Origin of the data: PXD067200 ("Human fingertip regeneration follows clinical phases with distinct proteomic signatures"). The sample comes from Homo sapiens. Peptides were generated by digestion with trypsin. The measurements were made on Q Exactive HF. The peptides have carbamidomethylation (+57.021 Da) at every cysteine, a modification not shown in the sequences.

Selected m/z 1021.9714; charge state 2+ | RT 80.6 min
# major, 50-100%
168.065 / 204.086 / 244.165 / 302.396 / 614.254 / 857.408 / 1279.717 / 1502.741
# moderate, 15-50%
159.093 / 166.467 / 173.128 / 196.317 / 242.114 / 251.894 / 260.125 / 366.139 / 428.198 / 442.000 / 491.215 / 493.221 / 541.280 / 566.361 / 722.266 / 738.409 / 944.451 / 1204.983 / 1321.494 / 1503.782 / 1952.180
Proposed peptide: TGTVACTFNFSPWTNDPK 60%
Precursor neutral mass: 2041.928 Da
Identified fragments: 614.254 internal PWTND | 244.165 y2 | 857.408 y7 | 944.451 y8 | 242.114 b3-H2O | 159.093 W immonium | 260.125 b3